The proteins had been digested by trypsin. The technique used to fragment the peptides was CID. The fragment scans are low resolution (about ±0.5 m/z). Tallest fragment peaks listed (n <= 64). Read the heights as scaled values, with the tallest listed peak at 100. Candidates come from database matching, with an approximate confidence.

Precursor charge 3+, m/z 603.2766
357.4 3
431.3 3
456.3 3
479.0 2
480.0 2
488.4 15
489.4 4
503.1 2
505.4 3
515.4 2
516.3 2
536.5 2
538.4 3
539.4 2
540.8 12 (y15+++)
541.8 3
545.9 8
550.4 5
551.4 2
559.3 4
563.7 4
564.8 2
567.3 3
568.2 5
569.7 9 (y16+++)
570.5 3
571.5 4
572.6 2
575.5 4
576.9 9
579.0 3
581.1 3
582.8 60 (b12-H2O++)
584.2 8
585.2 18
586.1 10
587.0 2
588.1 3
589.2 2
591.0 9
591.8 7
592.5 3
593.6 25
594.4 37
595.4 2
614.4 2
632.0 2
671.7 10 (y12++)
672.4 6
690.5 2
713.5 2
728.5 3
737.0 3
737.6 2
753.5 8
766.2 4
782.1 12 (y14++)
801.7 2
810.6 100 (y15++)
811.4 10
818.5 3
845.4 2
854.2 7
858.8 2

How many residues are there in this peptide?
17 residues in total.

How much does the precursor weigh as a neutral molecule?
Using (m/z − 1.00728) × 3, the mass is 1806.808 Da.

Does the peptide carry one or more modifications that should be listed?
None.

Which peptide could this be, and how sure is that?
TSGGYDQTATLSEHGQR (98%)

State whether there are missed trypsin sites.
Count: 0.